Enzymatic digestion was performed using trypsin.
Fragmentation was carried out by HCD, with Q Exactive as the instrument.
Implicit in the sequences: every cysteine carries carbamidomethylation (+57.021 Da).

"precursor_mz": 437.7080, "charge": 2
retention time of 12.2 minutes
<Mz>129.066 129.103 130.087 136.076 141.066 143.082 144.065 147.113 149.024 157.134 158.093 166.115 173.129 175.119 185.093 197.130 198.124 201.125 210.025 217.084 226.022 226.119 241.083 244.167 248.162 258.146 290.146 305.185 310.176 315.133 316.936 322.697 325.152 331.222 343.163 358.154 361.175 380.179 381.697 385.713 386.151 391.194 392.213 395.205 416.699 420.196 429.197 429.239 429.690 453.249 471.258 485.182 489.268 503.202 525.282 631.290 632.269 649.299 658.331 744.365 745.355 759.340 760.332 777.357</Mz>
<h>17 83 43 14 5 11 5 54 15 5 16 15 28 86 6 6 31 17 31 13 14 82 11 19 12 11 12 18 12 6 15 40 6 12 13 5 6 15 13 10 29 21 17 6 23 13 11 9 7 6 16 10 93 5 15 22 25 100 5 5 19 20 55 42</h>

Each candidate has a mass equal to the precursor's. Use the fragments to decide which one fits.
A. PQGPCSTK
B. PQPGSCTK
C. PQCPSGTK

Answer: C
The number of matched b and y ions is 6 for A, 6 for B and 10 for C.

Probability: 99%
Labelled peaks: 649.299: y6+, 489.268: y5+, 129.103: y1-H2O+, 226.119: b2+, 760.332: y7-NH3+, 147.113: y1+, 130.087: y1-NH3+, 777.357: y7+, 198.124: a2+, 386.151: b3+, 632.269: y6-NH3+, 631.290: y6-H2O+, 759.340: y7-H2O+, 305.185: y3+, 392.213: y4+, 471.258: y5-H2O+, 380.179: y7-H2O++, 343.163: int PSGT, 248.162: y2+, 429.197: parent-NH3++, 325.152: y6++, 185.093: int PS, 358.154: a3+